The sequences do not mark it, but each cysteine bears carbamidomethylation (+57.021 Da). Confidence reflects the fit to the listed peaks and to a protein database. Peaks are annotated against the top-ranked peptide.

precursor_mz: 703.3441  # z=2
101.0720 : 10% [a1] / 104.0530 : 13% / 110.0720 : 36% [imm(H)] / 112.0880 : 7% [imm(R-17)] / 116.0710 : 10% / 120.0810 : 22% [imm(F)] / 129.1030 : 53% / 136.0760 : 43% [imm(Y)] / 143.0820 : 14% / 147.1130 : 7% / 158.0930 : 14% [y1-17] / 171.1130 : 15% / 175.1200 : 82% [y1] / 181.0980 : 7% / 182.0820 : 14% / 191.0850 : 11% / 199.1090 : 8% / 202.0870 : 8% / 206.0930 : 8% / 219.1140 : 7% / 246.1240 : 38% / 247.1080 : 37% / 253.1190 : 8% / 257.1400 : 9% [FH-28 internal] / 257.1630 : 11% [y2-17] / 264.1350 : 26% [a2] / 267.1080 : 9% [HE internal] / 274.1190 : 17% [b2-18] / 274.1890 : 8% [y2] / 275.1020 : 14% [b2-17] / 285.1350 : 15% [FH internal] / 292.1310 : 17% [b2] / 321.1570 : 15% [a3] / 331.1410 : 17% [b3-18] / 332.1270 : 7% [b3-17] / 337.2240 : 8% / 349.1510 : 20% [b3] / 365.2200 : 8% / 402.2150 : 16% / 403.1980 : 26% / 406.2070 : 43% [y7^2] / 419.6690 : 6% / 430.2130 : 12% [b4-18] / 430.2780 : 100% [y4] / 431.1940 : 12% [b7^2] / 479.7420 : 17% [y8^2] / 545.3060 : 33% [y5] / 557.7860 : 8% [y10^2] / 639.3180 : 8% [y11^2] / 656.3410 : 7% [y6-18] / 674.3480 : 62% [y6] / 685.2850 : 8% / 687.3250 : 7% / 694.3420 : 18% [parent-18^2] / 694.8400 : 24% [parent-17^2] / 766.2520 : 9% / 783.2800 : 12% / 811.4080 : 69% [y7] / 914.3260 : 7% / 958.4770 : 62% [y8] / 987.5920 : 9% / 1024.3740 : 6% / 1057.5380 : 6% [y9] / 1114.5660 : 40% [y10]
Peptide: QYGVFHEDGVVR - 99%
Modifications: none
Calculated monoisotopic mass: 1404.6786 Da
Intensity explained: 71%
Bond coverage: 10 of 11
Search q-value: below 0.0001
Protein match: Zinc-containing alcohol dehydrogenase (mig-6, Q7S0R4)
Location: 124-135
Residues the ladder does not order: G9-V10

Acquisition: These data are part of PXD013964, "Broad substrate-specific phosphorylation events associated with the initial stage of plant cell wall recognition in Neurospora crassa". The sample was sourced from Neurospora crassa. Recorded for this sample: strain: FGSC 2489; genotype: wild type; medium: Vogel's salts, pre-grown on 2% sucrose; treatment: cellobiose; dose: 0.5%; time: 2 minute. Protease: trypsin. Tandem mass spectra were obtained on Q Exactive.